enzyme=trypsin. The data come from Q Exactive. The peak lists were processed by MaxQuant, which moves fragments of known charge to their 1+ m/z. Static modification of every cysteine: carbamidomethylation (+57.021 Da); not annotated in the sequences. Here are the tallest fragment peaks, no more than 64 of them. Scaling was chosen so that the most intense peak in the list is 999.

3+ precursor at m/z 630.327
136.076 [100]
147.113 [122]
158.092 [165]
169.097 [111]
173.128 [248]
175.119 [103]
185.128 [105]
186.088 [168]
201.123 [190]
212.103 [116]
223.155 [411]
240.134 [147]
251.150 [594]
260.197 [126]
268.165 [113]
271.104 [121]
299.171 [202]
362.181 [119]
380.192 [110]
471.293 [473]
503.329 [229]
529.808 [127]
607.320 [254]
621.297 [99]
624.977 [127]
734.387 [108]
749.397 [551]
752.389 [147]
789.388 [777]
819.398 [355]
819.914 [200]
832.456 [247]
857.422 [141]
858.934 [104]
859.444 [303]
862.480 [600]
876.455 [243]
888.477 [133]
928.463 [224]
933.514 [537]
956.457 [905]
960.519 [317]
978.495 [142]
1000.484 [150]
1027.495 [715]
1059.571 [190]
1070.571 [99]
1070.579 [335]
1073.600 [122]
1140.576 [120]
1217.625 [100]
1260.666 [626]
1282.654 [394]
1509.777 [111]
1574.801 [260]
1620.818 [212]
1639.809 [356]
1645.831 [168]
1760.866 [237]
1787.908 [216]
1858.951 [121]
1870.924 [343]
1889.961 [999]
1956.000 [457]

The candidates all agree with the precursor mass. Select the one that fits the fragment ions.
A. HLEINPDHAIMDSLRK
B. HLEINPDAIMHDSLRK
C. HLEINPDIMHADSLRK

A, namely HLEINPDHAIMDSLRK. The b and y ion matches total 17 for A, 11 for B and 11 for C.

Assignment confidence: almost certain, 99%
Assigned peaks:
147.113,y1
173.128,internal-SL-CO
185.128,internal-AI
201.123,internal-SL
212.103,internal-NP
223.155,a2
251.150,b2
362.181,b3-H2O
380.192,b3
503.329,y4
607.320,b5
749.397,y6
819.398,b7
819.914,y14++
862.480,y7
876.455,y15++
928.463,a8
933.514,y8
956.457,b8
1027.495,b9
1070.579,y9
1140.576,b10
1282.654,y11
1509.777,y13
1620.818,y14-H2O